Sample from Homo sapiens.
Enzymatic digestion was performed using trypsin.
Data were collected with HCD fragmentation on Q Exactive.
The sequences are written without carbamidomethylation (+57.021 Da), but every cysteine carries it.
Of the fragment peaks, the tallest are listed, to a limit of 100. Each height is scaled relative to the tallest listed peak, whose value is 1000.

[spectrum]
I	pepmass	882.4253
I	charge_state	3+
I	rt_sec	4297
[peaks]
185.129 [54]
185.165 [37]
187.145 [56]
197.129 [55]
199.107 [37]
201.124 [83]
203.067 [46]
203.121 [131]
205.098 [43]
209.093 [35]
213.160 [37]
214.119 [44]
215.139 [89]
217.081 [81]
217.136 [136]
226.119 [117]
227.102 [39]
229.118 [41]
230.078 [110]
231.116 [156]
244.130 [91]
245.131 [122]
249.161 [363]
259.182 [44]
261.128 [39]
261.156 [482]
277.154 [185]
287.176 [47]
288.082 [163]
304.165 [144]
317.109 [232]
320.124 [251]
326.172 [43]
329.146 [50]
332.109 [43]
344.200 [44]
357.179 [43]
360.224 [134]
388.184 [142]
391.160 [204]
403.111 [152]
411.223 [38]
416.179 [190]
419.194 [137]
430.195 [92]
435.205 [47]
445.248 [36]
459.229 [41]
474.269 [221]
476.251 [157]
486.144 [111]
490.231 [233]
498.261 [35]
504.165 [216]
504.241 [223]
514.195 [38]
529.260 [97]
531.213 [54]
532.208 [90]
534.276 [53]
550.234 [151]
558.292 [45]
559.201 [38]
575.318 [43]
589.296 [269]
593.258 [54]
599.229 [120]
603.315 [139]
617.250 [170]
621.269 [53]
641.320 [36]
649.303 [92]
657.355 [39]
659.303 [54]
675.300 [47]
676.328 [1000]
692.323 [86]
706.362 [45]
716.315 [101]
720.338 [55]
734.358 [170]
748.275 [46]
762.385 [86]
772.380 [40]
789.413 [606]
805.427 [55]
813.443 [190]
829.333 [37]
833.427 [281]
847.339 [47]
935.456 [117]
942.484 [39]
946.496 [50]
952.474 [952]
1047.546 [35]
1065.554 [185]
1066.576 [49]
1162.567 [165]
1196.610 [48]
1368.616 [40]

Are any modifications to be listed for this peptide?
No.

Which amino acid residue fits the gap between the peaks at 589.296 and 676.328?
The spacing of 87.032 matches serine (S), whose residue mass is 87.032.

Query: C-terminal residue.
The residue is lysine (K).

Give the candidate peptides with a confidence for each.
ALDGFVMVLTDDGDMIYISDNVNK - 99%

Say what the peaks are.
y2 +NK 261.156
y3 +V 360.224
y4 +N 474.269
y5 +D 589.296
y6 +S 676.328
y7 +I 789.413
y8 +Y 952.474
y9 +I 1065.554
y10 +M 1196.610
b2 +AL 185.129
b4 +DG 357.179
b5 +F 504.241
b6 +V 603.315
b7 +M 734.358
b8 +V 833.427
b9 +L 946.496
b10 +T 1047.546
b11 +D 1162.567
y2-NH3 244.130
y6-NH3 659.303
y7-NH3 772.380
y8-NH3 935.456
a5 476.251
a6 575.318
a7 706.362
a8 805.427
int. VL-CO 185.165
int. LT-CO 187.145
int. LT-H2O 197.129
int. IS 201.124
int. SD 203.067
int. VM-CO 203.121
int. GF 205.098
int. VL 213.160
int. NV 214.119
int. LT 215.139
int. TD 217.081
int. MI-CO 217.136
int. LD 229.118
int. DN 230.078
int. VM 231.116
int. MI 245.131
int. IY-CO 249.161
int. IY 277.154
int. DDG 288.082
int. GFV 304.165
int. SDN 317.109
int. DGF 320.124
int. DNV 329.146
int. TDD 332.109
int. MVL 344.200
int. DDGD 403.111
int. SDNV 416.179
int. DGFV 419.194
int. ISDN 430.195
int. GFVM 435.205
int. MVLT 445.248

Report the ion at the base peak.
The ion observed at m/z 676.328 is y6. It represents the last 6 residues (SDNVNK), charge 1+.

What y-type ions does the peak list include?
y2, y3, y4, y5, y6, y7, y8, y9 and y10.